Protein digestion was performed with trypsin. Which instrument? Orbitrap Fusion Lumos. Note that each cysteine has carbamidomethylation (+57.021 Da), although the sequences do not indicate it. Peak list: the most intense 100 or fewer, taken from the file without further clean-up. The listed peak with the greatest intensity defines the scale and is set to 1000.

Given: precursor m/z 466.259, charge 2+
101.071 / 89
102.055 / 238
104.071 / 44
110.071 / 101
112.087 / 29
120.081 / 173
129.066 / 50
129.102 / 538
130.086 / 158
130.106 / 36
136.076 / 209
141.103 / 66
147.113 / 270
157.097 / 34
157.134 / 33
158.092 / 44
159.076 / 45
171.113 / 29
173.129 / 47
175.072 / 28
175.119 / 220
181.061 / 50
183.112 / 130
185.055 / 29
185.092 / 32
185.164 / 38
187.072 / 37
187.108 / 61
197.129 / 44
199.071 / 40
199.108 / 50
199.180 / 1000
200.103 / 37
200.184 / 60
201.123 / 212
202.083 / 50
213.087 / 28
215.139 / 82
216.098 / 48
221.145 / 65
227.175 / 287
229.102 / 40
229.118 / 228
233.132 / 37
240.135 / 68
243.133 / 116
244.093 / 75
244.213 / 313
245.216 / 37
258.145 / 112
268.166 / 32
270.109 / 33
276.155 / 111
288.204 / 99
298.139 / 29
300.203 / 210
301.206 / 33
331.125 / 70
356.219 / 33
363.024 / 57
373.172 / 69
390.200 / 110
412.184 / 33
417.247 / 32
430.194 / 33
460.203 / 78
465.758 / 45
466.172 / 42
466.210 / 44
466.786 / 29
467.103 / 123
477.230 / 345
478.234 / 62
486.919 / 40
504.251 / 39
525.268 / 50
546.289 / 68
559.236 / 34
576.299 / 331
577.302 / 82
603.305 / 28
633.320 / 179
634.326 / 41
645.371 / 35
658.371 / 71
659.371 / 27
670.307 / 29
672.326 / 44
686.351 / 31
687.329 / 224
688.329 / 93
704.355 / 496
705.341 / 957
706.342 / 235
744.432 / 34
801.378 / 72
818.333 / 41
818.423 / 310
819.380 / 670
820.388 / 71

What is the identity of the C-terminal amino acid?
K, that is, lysine.

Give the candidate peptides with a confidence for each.
LLEVSNEK
Reliability: 99%

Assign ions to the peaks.
199.180,a_2
705.341,y_6
129.102,y_1-H2O
477.230,y_4
576.299,y_5
818.423,y_7
227.175,b_2
147.113,y_1
102.055,imm(E)
706.342,y_6 M+1
687.329,y_6-H2O
130.086,y_1-NH3
258.145,y_2-H2O
276.155,y_2
390.200,y_3
688.329,y_6-H2O M+1
577.302,y_5 M+1
460.203,y_4-NH3
331.125,int. SNE
373.172,y_3-NH3
478.234,y_4 M+1
200.184,a_2 M+1
130.106,y_1-H2O M+1
356.219,b_3
430.194,int. EVSN
Looks chimeric with: IDASEEIR/2 at m/z 466.74, with y_1 175.119, b_2 229.118, y_2 288.204, y_3 417.247, y_4 546.289, y_5 633.320, y_6 704.355, y_7 819.380